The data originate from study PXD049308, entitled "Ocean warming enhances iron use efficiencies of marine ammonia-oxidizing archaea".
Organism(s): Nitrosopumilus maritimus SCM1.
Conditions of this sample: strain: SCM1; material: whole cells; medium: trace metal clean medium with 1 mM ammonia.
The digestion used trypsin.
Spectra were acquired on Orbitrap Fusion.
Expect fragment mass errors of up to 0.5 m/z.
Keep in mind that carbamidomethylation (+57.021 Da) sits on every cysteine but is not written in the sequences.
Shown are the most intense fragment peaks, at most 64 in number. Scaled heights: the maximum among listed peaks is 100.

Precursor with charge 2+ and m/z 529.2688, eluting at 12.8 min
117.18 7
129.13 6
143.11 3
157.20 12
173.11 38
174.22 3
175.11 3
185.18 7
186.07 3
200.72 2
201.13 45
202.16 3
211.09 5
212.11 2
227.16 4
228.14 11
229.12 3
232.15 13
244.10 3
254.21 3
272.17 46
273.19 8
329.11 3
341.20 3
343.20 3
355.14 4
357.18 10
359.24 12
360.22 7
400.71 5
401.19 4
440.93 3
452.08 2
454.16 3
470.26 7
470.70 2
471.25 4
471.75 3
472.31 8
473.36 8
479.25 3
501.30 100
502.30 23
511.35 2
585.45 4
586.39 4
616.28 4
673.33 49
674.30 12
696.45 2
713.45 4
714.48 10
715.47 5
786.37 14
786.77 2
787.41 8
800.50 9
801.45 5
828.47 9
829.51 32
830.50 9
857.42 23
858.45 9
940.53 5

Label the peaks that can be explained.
[(175.11, "y(1) +R"), (232.15, "y(2) +G"), (501.30, "y(5) +PGD"), (616.28, "y(6) +D"), (673.33, "y(7) +G"), (786.37, "y(8) +I"), (857.42, "y(9) +A"), (201.13, "b(2) +SL"), (272.17, "b(3) +A"), (157.20, "y(1)-H2O"), (254.21, "b(3)-H2O"), (173.11, "a(2)"), (244.10, "a(3)"), (357.18, "a(4)"), (502.30, "y(5)+i"), (674.30, "y(7)+i"), (858.45, "y(9)+i")]

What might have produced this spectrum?
SLAIGDPGDGR, 99%

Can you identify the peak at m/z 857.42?
At m/z 857.42 the ion is y(9), which denotes the last 9 residues (AIGDPGDGR), charge 1+.

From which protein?
Threonine synthase (Nmar_1549, A9A4Z1), residues 295 to 305.

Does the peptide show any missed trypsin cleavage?
None were missed.